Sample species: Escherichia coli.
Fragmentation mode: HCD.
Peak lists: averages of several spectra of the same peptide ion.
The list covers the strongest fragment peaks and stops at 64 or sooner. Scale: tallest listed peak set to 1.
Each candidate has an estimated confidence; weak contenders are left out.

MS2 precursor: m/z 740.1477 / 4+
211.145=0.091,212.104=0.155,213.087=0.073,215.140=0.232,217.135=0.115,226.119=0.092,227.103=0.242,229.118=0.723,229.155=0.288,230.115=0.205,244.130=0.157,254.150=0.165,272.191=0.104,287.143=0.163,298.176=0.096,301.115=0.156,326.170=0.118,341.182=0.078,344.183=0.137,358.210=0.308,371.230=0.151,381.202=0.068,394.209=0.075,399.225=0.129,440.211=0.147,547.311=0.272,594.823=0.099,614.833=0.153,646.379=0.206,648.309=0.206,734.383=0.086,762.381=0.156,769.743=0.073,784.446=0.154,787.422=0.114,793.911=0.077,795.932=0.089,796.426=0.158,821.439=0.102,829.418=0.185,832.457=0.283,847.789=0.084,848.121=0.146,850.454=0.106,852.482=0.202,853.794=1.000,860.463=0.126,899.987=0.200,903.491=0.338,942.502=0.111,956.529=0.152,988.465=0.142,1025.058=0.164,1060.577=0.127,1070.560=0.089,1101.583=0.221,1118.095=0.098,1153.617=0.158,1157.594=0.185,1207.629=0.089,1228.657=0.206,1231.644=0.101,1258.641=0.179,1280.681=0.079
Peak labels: 358.210 is y3 +PNK, 244.130 is y4++ +E, 829.418 is y7 +GRE, 942.502 is y8 +I, 1070.560 is y9 +Q, 1157.594 is y10 +S, 899.987 is y16++, 956.529 is y17++ +I, 1025.058 is y18++ +H, 1060.577 is y19++ +A, 1118.095 is y20++ +D, 1153.617 is y21++ +A, 1231.644 is y23++ +GV, 821.439 is y23+++, 853.794 is y24+++ +P, 229.118 is b2 +DI, 399.225 is b4 +GL, 341.182 is y3-NH3, 734.383 is y13-H2O++, 371.230 is a4, 211.145 is int LP, 212.104 is int PN, 215.140 is int LT, 227.103 is int EP, 254.150 is int PGV, 440.211 is int PGVAD
Leading candidate: DIGLPGVADAHIVLTNLTSQIGREEPNK
Estimated confidence: 0.99
Alternative assignments: none found
Modifications: none
Calculated monoisotopic mass: 2956.5618 Da
Bonds covered: 15 of 27
Protein: Uncharacterized lipoprotein YceB (yceB, P0AB26)
Location: 45-72
Residues the ladder does not order: D1-I2, G3-L4, G6-V7, V13-T18, G22-E24, P26-K28